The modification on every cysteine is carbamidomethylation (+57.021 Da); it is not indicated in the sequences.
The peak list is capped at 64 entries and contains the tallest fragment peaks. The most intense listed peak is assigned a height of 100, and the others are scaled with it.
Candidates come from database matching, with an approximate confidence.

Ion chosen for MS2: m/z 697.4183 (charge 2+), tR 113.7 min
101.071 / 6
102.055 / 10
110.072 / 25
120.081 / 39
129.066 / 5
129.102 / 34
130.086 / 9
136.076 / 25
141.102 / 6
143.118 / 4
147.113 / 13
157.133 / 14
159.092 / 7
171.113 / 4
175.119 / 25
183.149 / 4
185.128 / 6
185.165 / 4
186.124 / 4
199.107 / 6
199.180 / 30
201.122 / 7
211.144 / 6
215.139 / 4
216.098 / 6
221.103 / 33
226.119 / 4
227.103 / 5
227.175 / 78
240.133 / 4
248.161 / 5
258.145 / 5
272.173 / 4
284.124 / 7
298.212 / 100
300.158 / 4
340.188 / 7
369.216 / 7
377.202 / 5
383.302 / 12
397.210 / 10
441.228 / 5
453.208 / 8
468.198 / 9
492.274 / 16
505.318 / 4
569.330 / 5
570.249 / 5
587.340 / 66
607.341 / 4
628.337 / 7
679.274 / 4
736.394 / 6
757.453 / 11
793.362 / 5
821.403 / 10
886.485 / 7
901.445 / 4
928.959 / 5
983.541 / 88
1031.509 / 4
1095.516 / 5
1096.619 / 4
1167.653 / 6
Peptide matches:
1. LLAIPEGIPIETK [99%]
Error: -0.6 ppm; Share of listed intensity explained: 63%; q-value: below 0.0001; Protein match: Leucine-rich repeat and immunoglobulin-like domain-containing nogo receptor-interacting protein 2 (Lingo2, Q3URE9); Location: 48-60; Precursor neutral mass: 1392.822 Da
Annotated peaks: {"imm(E)": 102.055, "y1-H2O": 129.102, "y1-NH3": 130.086, "int GI-CO": 143.118, "y1": 147.113, "int LA-CO": 157.133, "int GI": 171.113, "int IP-CO": 183.149, "int LA": 185.128, "int PE-CO": 199.107, "a2": 199.180, "int IP": 211.144, "int PE": 227.103, "b2": 227.175, "y2": 248.161, "int PEG": 284.124, "b3": 298.212, "int EGI": 300.158, "int IPE": 340.188, "y3": 377.202, "int IPEG": 397.210, "y9^2": 492.274, "y5-H2O": 569.330, "y5": 587.340, "int PEGIPI": 607.341, "y8": 886.485, "y9": 983.541, "y10": 1096.619, "y11": 1167.653}

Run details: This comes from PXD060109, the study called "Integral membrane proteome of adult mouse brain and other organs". Species sampled: Mus musculus. Sample details: genotype: wild type; material: forebrain; extract: integral membrane fraction (carbonate-extracted); time: adult. For digestion, trypsin was used.